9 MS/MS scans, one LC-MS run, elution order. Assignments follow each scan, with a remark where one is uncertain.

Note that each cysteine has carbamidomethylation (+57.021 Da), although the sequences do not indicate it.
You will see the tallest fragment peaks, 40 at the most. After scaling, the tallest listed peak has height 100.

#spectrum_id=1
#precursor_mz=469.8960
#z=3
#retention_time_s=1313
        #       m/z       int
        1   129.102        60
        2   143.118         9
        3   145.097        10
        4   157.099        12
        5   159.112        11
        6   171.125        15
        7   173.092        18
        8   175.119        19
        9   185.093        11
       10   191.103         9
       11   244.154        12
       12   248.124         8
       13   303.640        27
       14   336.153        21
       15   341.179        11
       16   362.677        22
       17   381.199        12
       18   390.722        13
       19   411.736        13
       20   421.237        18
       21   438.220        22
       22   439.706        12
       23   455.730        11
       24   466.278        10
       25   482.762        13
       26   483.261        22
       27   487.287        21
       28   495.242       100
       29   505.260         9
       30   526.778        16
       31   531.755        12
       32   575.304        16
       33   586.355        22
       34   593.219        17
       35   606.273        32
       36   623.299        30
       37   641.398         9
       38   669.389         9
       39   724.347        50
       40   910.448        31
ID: KTAVSVTQGGHS(+79.97)R (prob. 99%)
Backbone bonds with an ion: 4 of 12; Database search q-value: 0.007; Taxon: Homo sapiens; Peptide ends: one end was not made by the enzyme; Order not fixed by the main ion series: K1-S5, T7-Q8, G9-S12
Marked peaks: {"145.097": "internal-TA-CO", "173.092": "internal-TA", "175.119": "y1", "191.103": "y3-H3PO4^2", "248.124": "y5-H3PO4^2", "362.677": "y7-H3PO4^2", "381.199": "y3-H3PO4", "438.220": "y4-H3PO4", "455.730": "y9-H3PO4^2", "487.287": "b5", "495.242": "y5-H3PO4", "505.260": "y10-H3PO4^2", "586.355": "b6", "593.219": "y5", "623.299": "y6-H3PO4", "669.389": "b7-H2O", "724.347": "y7-H3PO4", "910.448": "y9-H3PO4"}

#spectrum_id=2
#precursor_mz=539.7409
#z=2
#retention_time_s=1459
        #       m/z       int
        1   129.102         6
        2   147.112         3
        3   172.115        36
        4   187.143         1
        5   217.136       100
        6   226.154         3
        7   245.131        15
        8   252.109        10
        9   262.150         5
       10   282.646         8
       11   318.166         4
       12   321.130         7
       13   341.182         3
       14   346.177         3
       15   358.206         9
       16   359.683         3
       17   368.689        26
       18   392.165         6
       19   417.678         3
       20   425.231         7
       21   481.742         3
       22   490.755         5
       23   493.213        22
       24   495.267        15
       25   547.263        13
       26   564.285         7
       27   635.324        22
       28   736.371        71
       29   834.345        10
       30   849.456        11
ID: MITAS(+79.97)HNPK (prob. 99%)
Backbone bonds with an ion: 5 of 8; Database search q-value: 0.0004; Taxon: Homo sapiens; Peptide ends: one end was not made by the enzyme; Order not fixed by the main ion series: M1-I2, A4-S5, N7-P8
Marked peaks: {"129.102": "y1-H2O", "147.112": "y1", "217.136": "a2", "226.154": "y2-H2O", "245.131": "b2", "252.109": "internal-HN", "282.646": "y5-H3PO4^2", "318.166": "y6-H3PO4^2", "341.182": "y3-NH3", "346.177": "b3", "358.206": "y3", "368.689": "y7-H3PO4^2", "417.678": "y7^2", "425.231": "y8-H3PO4^2", "490.755": "precursor-H3PO4^2", "495.267": "y4", "564.285": "y5-H3PO4", "635.324": "y6-H3PO4", "736.371": "y7-H3PO4", "834.345": "y7", "849.456": "y8-H3PO4"}

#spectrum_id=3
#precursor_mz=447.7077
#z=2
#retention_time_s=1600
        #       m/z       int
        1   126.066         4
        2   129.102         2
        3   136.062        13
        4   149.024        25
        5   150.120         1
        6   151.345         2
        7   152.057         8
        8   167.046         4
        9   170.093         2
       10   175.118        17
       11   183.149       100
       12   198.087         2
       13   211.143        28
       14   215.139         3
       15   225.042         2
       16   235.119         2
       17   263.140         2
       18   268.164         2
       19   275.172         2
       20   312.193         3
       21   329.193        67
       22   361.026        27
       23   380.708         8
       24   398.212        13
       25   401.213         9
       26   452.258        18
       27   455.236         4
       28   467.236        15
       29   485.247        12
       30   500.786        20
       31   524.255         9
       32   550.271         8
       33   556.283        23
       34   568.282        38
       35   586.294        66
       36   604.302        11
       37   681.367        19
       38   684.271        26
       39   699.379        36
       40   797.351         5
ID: PLTSS(+79.97)PGR (prob. 95%)
Backbone bonds with an ion: 5 of 7; Taxon: Homo sapiens; Peptide ends: one end was not made by the enzyme; Order not fixed by the main ion series: S4-S5, P6-G7
Marked peaks: {"175.118": "y1", "183.149": "a2", "211.143": "b2", "215.139": "internal-LT", "312.193": "b3", "329.193": "y3", "398.212": "y4-H3PO4", "485.247": "y5-H3PO4", "586.294": "y6-H3PO4", "684.271": "y6", "699.379": "y7-H3PO4", "797.351": "y7"}

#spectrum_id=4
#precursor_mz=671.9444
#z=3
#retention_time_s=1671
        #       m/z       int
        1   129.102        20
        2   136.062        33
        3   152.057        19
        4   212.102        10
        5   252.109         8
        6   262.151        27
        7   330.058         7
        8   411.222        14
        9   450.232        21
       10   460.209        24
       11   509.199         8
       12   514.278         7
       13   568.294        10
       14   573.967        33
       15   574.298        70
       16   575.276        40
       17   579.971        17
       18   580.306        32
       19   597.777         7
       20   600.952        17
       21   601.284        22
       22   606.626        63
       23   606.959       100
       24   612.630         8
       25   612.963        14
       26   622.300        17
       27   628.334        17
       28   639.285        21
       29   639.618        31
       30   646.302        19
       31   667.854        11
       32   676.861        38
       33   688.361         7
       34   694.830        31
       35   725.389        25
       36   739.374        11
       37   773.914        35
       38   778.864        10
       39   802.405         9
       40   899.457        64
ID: S(+79.97)RS(+79.97)NSKS(+79.97)KPNLPSESR (prob. 30%); else S(+79.97)RSNS(+79.97)KS(+79.97)KPNLPSESR (prob. 30%); else SRS(+79.97)NS(+79.97)KS(+79.97)KPNLPSESR (prob. 10%); else S(+79.97)RS(+79.97)NS(+79.97)KSKPNLPSESR (prob. 10%)
The peaks do not settle the modification site.
Taxon: Homo sapiens
Marked peaks, assuming the first: {"262.151": "y2", "450.232": "y8^2", "460.209": "y4-H2O", "509.199": "b8-H3PO4^2", "514.278": "y9^2", "575.276": "y5", "597.777": "y10^2", "639.285": "precursor-H3PO4^3", "639.618": "precursor-H3PO4^3 M+1", "688.361": "y6", "802.405": "y7", "899.457": "y8"}

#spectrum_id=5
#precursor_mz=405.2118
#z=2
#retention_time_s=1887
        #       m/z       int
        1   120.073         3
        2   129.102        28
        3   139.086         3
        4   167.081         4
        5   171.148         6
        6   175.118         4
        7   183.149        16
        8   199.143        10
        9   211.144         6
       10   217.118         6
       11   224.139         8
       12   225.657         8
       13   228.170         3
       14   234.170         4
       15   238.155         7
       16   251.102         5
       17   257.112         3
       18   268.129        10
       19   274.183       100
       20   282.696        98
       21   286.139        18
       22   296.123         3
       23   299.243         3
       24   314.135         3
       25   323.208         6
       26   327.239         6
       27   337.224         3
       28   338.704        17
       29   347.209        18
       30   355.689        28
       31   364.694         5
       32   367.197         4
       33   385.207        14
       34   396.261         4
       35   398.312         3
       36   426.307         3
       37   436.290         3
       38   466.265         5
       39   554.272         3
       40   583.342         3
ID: KVVVS(+79.97)PT (prob. 80%)
Marked peaks: {"211.144": "b2-NH3", "217.118": "y2", "228.170": "b2", "286.139": "y3-H3PO4", "299.243": "a3", "327.239": "b3", "385.207": "y4-H3PO4", "398.312": "a4", "426.307": "b4", "583.342": "y6-H3PO4"}

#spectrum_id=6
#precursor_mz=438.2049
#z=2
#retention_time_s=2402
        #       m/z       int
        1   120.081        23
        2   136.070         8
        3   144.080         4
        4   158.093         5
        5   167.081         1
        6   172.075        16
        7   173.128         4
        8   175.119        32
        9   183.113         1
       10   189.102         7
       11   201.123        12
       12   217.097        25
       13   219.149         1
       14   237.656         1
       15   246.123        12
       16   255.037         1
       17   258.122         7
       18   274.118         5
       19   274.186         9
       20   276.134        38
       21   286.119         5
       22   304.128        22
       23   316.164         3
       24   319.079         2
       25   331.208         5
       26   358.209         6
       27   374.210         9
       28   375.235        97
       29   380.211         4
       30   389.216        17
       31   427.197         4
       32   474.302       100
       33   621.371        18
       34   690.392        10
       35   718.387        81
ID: SS(+79.97)FVTVR (prob. 80%); else S(+79.97)SFVTVR (prob. 20%)
The peaks do not settle the modification site.
Taxon: Homo sapiens
Marked peaks, assuming the first: {"120.081": "immonium F", "158.093": "y1-NH3", "173.128": "internal-VT-CO", "175.119": "y1", "183.113": "internal-VT-H2O", "201.123": "internal-VT", "237.656": "y4^2", "255.037": "b2", "274.186": "y2", "304.128": "b3-H3PO4", "358.209": "y3-NH3", "375.235": "y3", "389.216": "precursor-H3PO4^2", "474.302": "y4", "621.371": "y5", "690.392": "y6-H3PO4"}

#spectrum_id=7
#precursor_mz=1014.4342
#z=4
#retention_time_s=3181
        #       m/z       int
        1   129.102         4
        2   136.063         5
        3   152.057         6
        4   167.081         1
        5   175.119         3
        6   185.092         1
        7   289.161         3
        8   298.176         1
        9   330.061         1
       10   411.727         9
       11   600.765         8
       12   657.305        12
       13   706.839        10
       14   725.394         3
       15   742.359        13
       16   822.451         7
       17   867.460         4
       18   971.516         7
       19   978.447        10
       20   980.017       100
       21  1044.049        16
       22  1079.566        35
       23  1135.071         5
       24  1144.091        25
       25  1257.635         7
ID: S(+79.97)KKS(+79.97)AS(+79.97)SES(+79.97)EAENLEAQPQSTVRPEEIPPIPENR (prob. 15%); else S(+79.97)KKS(+79.97)ASS(+79.97)ES(+79.97)EAENLEAQPQSTVRPEEIPPIPENR (prob. 15%); else S(+79.97)KKSAS(+79.97)S(+79.97)ES(+79.97)EAENLEAQPQSTVRPEEIPPIPENR (prob. 15%); else S(+79.97)KKS(+79.97)AS(+79.97)S(+79.97)ESEAENLEAQPQSTVRPEEIPPIPENR (prob. 15%)
The peaks do not settle the modification site.
Marked peaks, assuming the first: {"175.119": "y1", "289.161": "y2", "411.727": "y7^2", "725.394": "y6", "822.451": "y7", "867.460": "y15^2", "980.017": "y17^2", "1044.049": "y18^2", "1079.566": "y19^2", "1135.071": "y20-H2O^2", "1144.091": "y20^2"}

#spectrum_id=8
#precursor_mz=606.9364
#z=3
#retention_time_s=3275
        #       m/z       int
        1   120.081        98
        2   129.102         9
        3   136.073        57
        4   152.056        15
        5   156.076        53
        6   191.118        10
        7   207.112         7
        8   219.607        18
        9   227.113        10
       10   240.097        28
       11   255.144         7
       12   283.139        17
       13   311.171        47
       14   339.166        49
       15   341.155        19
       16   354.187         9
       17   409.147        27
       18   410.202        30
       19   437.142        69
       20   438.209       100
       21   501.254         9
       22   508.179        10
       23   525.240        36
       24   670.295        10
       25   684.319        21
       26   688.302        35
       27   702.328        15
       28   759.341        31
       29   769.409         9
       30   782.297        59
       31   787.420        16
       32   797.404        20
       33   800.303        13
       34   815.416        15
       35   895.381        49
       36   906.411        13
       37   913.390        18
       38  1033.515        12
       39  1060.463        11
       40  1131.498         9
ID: RQS(+79.97)FGGSLFAYSPGGAH (prob. 99%)
Backbone bonds with an ion: 10 of 16; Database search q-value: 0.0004; Taxon: Homo sapiens; Peptide ends: one end was not made by the enzyme; Order not fixed by the main ion series: R1-S3, F4-S7
Marked peaks: {"120.081": "immonium F", "136.073": "immonium Y", "156.076": "y1", "219.607": "y5^2", "227.113": "y2", "283.139": "internal-PGGA", "341.155": "y4", "354.187": "b3-H3PO4", "438.209": "y5", "501.254": "b4-H3PO4", "525.240": "y6", "670.295": "y7-H2O", "684.319": "y14^2", "688.302": "y7", "702.328": "b7-H3PO4", "759.341": "y8", "782.297": "b7-H2O", "800.303": "b7", "815.416": "b8-H3PO4", "895.381": "b8-H2O", "906.411": "y9", "913.390": "b8", "1033.515": "b10-H3PO4", "1060.463": "b9", "1131.498": "b10"}

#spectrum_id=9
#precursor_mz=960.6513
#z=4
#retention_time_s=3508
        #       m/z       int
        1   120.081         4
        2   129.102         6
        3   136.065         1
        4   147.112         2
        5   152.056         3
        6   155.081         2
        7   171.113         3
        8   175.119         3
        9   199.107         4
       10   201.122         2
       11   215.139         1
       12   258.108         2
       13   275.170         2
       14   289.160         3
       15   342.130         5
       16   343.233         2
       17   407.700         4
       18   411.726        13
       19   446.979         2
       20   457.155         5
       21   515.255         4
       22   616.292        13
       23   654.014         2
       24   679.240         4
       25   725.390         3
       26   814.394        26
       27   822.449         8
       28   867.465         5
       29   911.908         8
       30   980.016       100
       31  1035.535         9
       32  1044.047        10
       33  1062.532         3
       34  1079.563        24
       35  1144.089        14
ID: KS(+79.97)AS(+79.97)S(+79.97)ES(+79.97)EAENLEAQPQSTVRPEEIPPIPENR (prob. 80%)
Marked peaks: {"175.119": "y1", "201.122": "internal-TV", "289.160": "y2", "411.726": "y7^2", "515.255": "y4", "725.390": "y6", "822.449": "y7", "867.465": "y15^2", "980.016": "y17^2", "1035.535": "y18-NH3^2", "1044.047": "y18^2", "1079.563": "y19^2", "1144.089": "y20^2"}

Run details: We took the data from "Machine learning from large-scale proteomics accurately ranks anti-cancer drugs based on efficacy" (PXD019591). Material from Homo sapiens was analysed. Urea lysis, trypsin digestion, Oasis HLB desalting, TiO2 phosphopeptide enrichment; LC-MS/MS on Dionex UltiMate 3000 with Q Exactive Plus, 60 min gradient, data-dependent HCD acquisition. Conditions of this sample: material: cancer cell line. Proteins were subjected to digestion with trypsin. Spectra from Q Exactive Plus.